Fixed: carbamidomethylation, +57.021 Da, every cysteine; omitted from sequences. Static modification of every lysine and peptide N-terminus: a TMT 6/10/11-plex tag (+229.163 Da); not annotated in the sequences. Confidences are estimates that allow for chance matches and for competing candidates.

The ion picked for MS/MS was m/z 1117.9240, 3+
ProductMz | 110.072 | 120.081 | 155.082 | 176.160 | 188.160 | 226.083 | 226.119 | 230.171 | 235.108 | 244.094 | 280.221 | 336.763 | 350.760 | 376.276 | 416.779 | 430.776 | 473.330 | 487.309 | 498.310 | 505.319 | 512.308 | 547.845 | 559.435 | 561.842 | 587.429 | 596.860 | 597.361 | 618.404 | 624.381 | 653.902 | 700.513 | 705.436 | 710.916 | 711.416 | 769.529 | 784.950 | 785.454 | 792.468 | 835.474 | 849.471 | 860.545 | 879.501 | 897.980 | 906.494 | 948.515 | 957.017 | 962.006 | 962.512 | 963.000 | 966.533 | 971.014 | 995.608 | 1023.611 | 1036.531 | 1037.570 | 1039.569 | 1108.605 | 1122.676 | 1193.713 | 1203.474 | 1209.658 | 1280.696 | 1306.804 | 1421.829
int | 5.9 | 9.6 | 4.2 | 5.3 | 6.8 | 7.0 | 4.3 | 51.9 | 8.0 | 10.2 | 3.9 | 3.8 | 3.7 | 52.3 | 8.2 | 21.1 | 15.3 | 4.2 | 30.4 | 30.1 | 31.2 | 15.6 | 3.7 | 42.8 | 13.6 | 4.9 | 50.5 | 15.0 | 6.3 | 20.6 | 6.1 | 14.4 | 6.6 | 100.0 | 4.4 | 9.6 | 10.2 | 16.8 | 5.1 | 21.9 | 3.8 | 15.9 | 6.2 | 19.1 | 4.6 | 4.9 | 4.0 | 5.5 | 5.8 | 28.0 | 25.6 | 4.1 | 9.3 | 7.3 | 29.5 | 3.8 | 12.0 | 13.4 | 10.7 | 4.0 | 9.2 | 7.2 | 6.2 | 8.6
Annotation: {"376.276": "y(1)", "505.319": "y(2)", "618.404": "y(3)", "705.436": "y(4)", "792.468": "y(5)", "879.501": "y(6)", "966.533": "y(7)", "1037.570": "y(8)", "1108.605": "y(9)", "1209.658": "y(10)", "1280.696": "y(11)", "587.429": "b(1)", "700.513": "b(2)", "350.760": "b(2)++", "860.545": "b(3)", "430.776": "b(3)++", "1023.611": "b(4)", "512.308": "b(4)++", "1122.676": "b(5)", "561.842": "b(5)++", "1193.713": "b(6)", "597.361": "b(6)++", "1306.804": "b(7)", "653.902": "b(7)++", "1421.829": "b(8)", "711.416": "b(8)++", "784.950": "b(9)++", "849.471": "b(10)++", "906.494": "b(11)++", "971.014": "b(12)++", "1036.531": "b(13)++", "487.309": "y(2)-H2O", "948.515": "y(7)-H2O", "897.980": "b(11)-NH3++", "962.006": "b(12)-H2O++", "559.435": "a(1)", "995.608": "a(4)", "226.083": "internal-EN-H2O", "244.094": "internal-EN", "120.081": "imm(F)", "230.171": "whole tag", "785.454": "b(9)++ 13C", "962.512": "b(12)-H2O++ 13C"}
Suggested sequence: KLCYVALDFENEMATAASSSSLEK - 99%
Calculated monoisotopic mass: 3350.7347 Da | Intensity explained: 83% | Cleavages seen: 23 of 23

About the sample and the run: The sample comes from Mus musculus. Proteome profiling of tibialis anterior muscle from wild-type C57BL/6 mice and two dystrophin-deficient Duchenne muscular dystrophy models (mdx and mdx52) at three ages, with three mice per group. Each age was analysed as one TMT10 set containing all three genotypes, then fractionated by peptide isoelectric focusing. Experimental condition: strain: C57BL/6 background; material: tibialis anterior muscle; health: mixed: healthy and Duchenne muscular dystrophy models; time: 16 weeks of age; multiplexed genotypes: wild type, mdx, mdx52 (3 mice each); fraction: IEF fraction 54. The proteins had been digested by trypsin. For these measurements the instrument was Q Exactive and fragmentation was done by HCD.